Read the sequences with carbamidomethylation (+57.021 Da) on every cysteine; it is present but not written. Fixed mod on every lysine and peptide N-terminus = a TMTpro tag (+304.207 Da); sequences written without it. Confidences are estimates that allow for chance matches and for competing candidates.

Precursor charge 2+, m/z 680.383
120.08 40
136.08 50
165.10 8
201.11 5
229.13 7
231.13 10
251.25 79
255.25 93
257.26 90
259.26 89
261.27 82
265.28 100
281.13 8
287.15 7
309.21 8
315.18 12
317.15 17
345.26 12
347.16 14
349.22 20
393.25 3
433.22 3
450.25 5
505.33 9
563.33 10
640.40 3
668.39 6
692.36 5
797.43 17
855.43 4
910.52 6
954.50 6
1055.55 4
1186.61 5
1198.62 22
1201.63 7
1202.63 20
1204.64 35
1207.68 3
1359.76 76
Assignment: TVYEIFQR
Confidence in the match: very strong, 99%
Modifications: only the fixed ones
Elemental formula: C57[13C]7H99N13[15N]2O17
Share of listed intensity explained: 24%
Backbone bonds with an ion: 5 of 7
Species: Cricetulus griseus
Precursor neutral mass: 1358.751 Da
Order not shown by the fragments: F6-R8
Labelled peaks:
120.08  Imm-F
136.08  Imm-Y
433.22  y3-NH3
450.25  y3
505.33  b2
563.33  y4
640.40  a3
668.39  b3
692.36  y5
797.43  b4
855.43  y6
910.52  b5
954.50  y7
1359.76  precursor

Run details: This sample is of Cricetulus griseus origin. Sample conditions: run type: fraction series; strain: CHO-K1 GS; material: cells; extract: tryptic peptides, high pH reversed-phase fraction; fraction: fraction 3. Protein digestion was performed with trypsin. The data come from timsTOF Pro.